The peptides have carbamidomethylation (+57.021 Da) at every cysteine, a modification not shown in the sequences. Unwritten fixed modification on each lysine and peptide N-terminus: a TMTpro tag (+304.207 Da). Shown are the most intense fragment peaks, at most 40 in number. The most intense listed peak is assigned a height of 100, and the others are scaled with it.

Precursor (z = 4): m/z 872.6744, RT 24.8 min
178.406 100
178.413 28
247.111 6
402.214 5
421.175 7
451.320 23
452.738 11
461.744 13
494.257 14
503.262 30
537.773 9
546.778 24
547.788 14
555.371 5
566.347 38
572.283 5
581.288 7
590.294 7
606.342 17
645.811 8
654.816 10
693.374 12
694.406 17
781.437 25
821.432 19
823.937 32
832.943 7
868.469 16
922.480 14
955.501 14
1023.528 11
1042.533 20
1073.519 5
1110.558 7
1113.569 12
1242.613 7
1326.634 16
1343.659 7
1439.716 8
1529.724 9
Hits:
- ETASQTTSSEISSVM(ox)VGETEASSSSQDK (99%)
Modifications: oxidation on M15; Calculated mass: 3486.6652 Da; Bonds covered: 19 of 27; Protein match: Serine/threonine-protein phosphatase 4 regulatory subunit 2 (PPP4R2, Q9NY27); Protein positions: 258-285; Species: Homo sapiens; Stretches of unproven order: E1-A3, S9-E10, S12-V16, G17-E18
Marked peaks: y2 at 566.347, y4 at 781.437, y1 at 451.320, y7 at 1042.533, b5 at 821.432, b3 at 606.342, y3 at 694.406, y5 at 868.469, b10 at 1326.634, y6 at 955.501, b6 at 922.480, y8 at 1113.569, b4 at 693.374, b7 at 1023.528, y12 at 1529.724, b11 at 1439.716, internal SSVM(ox) at 421.175, y9 at 1242.613, b8 at 1110.558, y10 at 1343.659, internal VM(ox) at 247.111

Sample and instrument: Sample organism: Homo sapiens. Conditions of this sample: strain: HCT116; material: cell lysate; extract: soluble fraction after 48-58 °C heat gradient; multiplexed treatments: water control, O-acetyl-ADP-ribose, ADP-ribose, nicotinamide, NAD, AMP (1 mM each). The proteins underwent trypsin digestion. Run on Orbitrap Fusion Lumos, fragmented with HCD.